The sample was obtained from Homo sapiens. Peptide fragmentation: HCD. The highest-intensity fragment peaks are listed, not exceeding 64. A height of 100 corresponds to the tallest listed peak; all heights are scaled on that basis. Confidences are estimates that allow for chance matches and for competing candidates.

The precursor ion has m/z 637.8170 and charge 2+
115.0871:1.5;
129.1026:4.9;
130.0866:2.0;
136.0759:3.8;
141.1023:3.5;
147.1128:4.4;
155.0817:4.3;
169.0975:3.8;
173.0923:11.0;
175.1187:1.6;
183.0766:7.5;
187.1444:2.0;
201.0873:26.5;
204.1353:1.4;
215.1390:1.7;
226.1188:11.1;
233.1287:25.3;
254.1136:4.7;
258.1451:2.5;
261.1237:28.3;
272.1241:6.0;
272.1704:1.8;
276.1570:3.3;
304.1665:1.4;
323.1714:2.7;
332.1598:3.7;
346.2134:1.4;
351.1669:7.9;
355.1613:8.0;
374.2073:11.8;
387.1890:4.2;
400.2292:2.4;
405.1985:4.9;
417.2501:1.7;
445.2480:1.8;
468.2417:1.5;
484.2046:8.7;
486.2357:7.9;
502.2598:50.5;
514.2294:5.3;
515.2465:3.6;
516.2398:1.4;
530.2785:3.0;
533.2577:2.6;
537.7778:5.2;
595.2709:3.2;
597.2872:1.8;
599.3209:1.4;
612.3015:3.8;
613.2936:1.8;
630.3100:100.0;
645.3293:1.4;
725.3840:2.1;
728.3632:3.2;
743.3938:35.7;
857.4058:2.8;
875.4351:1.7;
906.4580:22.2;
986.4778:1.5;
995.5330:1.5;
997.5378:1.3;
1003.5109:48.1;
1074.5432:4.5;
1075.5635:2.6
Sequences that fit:
1. EAAPYLPQEEK, 0.99
PTMs: none
From protein: General transcription factor 3C polypeptide 2 (GTF3C2, Q8WUA4)
Protein's organism: Homo sapiens
Observed mass: 1273.619 Da
Peak labels: 129.1026 y1-H2O, 130.0866 y1-NH3, 136.0759 imm. Y, 141.1023 int(AP-CO), 147.1128 y1, 169.0975 int(AP), 173.0923 a2, 183.0766 b2-H2O, 201.0873 b2, 226.1188 int(PQ), 233.1287 int(PY-CO), 254.1136 b3-H2O, 258.1451 y2-H2O, 261.1237 int(PY), 272.1241 b3, 276.1570 y2, 332.1598 int(APY), 351.1669 b4-H2O, 355.1613 int(PQE), 374.2073 int(PYL), 387.1890 y3-H2O, 405.1985 y3, 445.2480 int(APYL), 484.2046 int(PQEE), 502.2598 y8^2+, 514.2294 b5-H2O, 515.2465 y4-H2O, 533.2577 y4, 537.7778 y9^2+, 599.3209 int(PYLPQ), 612.3015 y5-H2O, 630.3100 y5, 645.3293 b6, 725.3840 y6-H2O, 728.3632 int(PYLPQE), 743.3938 y6, 906.4580 y7, 986.4778 y8-NH3, 1003.5109 y8, 1074.5432 y9